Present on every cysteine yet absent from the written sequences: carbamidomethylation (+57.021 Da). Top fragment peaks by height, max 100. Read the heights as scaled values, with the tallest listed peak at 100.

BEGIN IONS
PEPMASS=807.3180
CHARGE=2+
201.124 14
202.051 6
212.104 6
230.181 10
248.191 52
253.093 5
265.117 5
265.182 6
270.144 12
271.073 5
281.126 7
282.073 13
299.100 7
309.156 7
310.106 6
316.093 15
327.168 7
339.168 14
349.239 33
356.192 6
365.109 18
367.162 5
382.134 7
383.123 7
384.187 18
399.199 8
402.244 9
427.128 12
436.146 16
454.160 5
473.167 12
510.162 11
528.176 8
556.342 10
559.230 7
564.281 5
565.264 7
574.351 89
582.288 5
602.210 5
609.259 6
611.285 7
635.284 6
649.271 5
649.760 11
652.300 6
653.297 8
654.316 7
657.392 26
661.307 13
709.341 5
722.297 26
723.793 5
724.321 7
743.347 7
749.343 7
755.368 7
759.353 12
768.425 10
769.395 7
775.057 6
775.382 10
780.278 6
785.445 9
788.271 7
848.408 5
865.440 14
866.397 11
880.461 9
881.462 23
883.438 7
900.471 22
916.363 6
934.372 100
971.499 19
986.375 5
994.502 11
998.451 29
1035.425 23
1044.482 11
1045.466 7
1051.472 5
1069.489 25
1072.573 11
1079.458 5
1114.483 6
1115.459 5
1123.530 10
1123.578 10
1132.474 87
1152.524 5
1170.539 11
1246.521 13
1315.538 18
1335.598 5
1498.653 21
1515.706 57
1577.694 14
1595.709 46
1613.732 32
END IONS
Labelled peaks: 399.199 -> y3 +HDK, 559.230 -> y4 +C, 722.297 -> y5 +Y, 934.372 -> y7 +PD, 1035.425 -> y8 +T, 1132.474 -> y9 +P, 1246.521 -> y10 +N, 201.124 -> b2 +SL, 916.363 -> y7-H2O, 1115.459 -> y9-NH3, 1315.538 -> y11-H3PO4, 270.144 -> b3-H3PO4, 384.187 -> b4-H3PO4, 582.288 -> b6-H3PO4, 788.271 -> int. PDYCHD
Rank 1: SLS[Phospho]NPTPDYCHDK - 95%; alternatively S[Phospho]LSNPTPDYCHDK - 5%
These differ only in where the modification sits.
Modifications: phosphorylation on S3; Formula: C64H97N18O27PS; Theoretical neutral mass: 1612.6229 Da; Mass error: -0.9 ppm; Share of listed intensity explained: 25%; Source protein: Outer kinetochore KNL1 complex subunit KNL1 (KNL1, Q8NG31); Precursor neutral mass: 1612.621 Da

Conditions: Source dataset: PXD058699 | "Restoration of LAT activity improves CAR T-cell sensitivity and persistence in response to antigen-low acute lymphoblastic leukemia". The sample material stems from Homo sapiens. Enzyme: trypsin. Data acquired on Q Exactive HF-X. Processing: isotope clusters collapsed and converted to charge 1; other peaks left as measured.